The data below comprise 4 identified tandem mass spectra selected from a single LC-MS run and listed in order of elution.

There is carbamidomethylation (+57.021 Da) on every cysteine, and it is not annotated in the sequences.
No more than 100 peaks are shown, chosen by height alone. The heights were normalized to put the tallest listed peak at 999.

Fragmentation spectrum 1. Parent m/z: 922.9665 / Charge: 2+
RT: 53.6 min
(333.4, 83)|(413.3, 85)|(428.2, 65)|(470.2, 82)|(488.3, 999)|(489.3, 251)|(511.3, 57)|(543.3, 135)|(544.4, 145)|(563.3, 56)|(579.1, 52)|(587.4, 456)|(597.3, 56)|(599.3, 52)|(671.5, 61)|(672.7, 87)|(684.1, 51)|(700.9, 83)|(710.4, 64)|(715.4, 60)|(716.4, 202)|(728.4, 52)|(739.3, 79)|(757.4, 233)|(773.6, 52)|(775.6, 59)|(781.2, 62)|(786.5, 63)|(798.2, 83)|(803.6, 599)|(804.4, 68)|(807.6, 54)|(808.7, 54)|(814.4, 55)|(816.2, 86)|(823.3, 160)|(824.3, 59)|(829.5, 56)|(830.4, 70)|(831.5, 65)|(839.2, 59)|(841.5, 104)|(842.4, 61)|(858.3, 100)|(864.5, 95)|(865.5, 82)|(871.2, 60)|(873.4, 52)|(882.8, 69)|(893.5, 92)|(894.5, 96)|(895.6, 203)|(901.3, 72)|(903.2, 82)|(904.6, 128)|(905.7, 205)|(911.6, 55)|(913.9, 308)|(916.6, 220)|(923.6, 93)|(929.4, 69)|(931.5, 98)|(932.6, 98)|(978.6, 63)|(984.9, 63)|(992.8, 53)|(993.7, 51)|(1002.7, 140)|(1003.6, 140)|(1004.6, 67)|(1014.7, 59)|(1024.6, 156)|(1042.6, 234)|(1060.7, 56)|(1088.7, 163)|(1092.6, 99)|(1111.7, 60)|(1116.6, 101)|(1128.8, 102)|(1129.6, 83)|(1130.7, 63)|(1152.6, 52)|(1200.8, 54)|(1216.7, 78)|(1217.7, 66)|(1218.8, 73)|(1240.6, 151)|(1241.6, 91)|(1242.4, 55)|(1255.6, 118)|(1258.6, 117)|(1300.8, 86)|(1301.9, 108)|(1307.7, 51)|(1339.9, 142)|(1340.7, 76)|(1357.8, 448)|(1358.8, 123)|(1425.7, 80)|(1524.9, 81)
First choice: AAIADESVTALSEVPTDR
ID confidence: 0.90
Mods: none | Cleavages seen: 7 of 17 | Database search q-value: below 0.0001 | Protein: Peptidoglycan bridge formation protein FemAB (L860_07100, A0A9X5LTG2) | Residues whose order the peaks leave open: A1-V8, P15-R18
Assigned peaks:
y4-H2O	470.2
y4	488.3
y4 M+1	489.3
a6	543.3
y5	587.4
y6	716.4
b8-H2O	739.3
b8	757.4
y7	803.6
y7 M+1	804.4
b9	858.3
b10-H2O	911.6
precursor-H2O(2+)	913.9
y8	916.6
b10	929.4
b11-H2O	1024.6
b11	1042.6
y10	1088.7
b12-H2O	1111.7
b13-H2O	1240.6
b13-H2O M+1	1241.6
b13	1258.6
b14	1357.8
b14 M+1	1358.8

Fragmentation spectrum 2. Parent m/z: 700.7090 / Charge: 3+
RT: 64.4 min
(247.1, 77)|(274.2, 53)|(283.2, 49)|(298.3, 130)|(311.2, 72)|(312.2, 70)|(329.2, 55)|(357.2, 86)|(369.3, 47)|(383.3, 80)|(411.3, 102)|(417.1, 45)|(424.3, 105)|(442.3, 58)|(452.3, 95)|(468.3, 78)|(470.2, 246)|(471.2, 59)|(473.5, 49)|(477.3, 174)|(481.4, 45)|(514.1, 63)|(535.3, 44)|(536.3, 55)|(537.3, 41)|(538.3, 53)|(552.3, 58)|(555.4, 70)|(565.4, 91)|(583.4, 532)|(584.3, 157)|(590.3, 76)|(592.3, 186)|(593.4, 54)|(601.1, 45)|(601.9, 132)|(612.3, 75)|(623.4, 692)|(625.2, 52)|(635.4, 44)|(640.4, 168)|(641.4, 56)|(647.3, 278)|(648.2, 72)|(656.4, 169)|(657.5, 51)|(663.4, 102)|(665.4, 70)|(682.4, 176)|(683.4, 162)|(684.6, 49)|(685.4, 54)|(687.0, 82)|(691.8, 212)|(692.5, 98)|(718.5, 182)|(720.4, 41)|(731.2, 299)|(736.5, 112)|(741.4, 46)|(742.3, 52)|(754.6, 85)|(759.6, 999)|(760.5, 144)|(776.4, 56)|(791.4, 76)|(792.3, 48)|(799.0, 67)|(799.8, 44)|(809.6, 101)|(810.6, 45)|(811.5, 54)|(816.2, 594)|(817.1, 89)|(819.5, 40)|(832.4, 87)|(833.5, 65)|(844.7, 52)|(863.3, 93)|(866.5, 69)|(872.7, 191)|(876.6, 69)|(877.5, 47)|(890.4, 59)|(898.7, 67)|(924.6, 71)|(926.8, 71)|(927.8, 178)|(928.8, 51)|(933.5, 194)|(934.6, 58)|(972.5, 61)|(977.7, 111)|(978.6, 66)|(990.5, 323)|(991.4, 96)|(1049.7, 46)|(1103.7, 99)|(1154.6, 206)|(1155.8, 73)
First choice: GADLLLGPTHEEM[Oxidation]FTLLVK
ID confidence: 0.99
Mods: oxidation on M13 | Cleavages seen: 5 of 18 | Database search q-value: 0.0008 | Protein: Proline--tRNA ligase (proS, U1F940) | Residues whose order the peaks leave open: G1-L4, P8-M13, F14-K19
Assigned peaks:
b4	357.2
b5-H2O	452.3
b5	470.2
b5 M+1	471.2
b6-H2O	565.4
b6	583.4
b6 M+1	584.3
b7	640.4
b7 M+1	641.4
y6	720.4
y12(2+)	731.2
y13(2+)	759.6
y14(2+)	816.2
y15(2+)	872.7
b18(2+) or y17-H2O(2+)	977.7

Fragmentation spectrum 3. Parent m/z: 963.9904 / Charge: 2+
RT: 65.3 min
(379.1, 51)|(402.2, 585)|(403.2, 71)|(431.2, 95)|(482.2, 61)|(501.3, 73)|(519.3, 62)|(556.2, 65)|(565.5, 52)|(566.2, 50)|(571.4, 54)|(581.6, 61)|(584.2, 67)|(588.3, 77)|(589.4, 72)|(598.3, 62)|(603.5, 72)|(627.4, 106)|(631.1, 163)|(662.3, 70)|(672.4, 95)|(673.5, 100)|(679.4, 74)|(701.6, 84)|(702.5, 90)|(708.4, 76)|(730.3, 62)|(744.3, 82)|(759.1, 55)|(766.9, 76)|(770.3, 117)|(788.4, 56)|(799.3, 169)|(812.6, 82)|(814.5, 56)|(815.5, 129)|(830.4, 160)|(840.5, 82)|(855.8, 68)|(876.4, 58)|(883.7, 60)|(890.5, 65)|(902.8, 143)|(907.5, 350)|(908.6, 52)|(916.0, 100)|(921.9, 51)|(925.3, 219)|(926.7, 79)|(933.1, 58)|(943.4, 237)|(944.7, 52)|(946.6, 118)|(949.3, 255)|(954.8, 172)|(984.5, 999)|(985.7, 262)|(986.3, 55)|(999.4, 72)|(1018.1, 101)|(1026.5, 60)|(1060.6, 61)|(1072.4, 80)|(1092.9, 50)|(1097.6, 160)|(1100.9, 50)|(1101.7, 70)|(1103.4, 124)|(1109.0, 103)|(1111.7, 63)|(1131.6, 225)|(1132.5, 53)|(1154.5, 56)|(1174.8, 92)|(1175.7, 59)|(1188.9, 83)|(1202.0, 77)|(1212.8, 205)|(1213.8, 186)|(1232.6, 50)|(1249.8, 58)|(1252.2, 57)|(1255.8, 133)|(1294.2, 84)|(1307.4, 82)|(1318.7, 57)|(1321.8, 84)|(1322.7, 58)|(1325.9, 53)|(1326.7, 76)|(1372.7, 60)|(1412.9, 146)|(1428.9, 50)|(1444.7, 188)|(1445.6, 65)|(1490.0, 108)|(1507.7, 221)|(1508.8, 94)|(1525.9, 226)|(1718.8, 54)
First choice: SYTYSIDLPADISVPTGK
ID confidence: 0.99
Mods: none | Cleavages seen: 11 of 17 | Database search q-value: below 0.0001 | Residues whose order the peaks leave open: S1-T3, P9-A10, P15-K18
Assigned peaks:
y4	402.2
y4 M+1	403.2
y5	501.3
y6-NH3	571.4
b5-H2O	584.2
y6	588.3
y7	701.6
y15(2+)	788.4
b7	830.4
b8-H2O	925.3
b8	943.4
precursor-H2O(2+)	954.8
y10	984.5
y10 M+1	985.7
y11	1097.6
b10	1111.7
y12	1212.8
y12 M+1	1213.8
y13	1325.9
y14	1412.9
b14-H2O	1507.7
b14-H2O M+1	1508.8
b14	1525.9

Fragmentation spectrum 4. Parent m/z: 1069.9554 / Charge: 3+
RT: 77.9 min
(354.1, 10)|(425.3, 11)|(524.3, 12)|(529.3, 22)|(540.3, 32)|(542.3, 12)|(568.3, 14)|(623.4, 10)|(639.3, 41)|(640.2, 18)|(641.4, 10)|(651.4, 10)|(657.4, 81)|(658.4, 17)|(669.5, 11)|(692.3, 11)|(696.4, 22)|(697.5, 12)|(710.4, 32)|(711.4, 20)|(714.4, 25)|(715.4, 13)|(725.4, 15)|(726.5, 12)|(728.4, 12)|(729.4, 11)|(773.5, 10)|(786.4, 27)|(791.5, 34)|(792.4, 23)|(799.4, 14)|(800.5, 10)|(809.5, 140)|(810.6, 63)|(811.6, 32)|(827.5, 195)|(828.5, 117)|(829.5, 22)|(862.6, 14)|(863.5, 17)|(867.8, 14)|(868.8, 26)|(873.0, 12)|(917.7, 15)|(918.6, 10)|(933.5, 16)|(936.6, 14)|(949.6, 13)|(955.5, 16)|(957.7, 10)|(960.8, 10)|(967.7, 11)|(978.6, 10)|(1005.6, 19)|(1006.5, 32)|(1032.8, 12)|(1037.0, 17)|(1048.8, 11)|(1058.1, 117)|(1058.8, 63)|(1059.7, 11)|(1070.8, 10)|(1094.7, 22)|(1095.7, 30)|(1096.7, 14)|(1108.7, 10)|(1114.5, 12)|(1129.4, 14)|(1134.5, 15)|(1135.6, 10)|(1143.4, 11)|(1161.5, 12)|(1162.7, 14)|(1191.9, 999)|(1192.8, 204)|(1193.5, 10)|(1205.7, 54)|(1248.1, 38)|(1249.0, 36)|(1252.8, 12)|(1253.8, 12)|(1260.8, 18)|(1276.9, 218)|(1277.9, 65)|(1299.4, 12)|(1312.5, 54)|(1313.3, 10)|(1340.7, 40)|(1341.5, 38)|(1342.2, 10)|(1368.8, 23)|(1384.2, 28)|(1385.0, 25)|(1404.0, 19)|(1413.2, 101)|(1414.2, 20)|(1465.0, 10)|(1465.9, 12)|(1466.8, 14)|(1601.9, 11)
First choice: VADVGSGAGLPGIPVALLRPDVQITLIEPLAR
ID confidence: 0.90
Mods: none | Cleavages seen: 6 of 31 | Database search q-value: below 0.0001 | Protein: Ribosomal RNA small subunit methyltransferase G (gidB, U1GH10) | Residues whose order the peaks leave open: V1-G5, G7-A8, P11-I13, P14-R32
Assigned peaks:
b6	529.3
b8-H2O	639.3
b8-H2O M+1	640.2
b8	657.4
b8 M+1	658.4
b9-H2O	696.4
b9-H2O M+1	697.5
b9	714.4
b9 M+1	715.4
b10-H2O	809.5
b10-H2O M+1	810.6
b10	827.5
b10 M+1	828.5
y19(2+)	1058.1
b13	1094.7
y23(2+)	1248.1
y26(2+)	1340.7
y27(2+)	1384.2

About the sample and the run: The sample material stems from Cutibacterium granulosum DSM 20700. Digestion protease: trypsin. Note that the data were acquired on Orbitrap Fusion Lumos with CID fragmentation. MS2 resolution: low (0.5 m/z tolerance).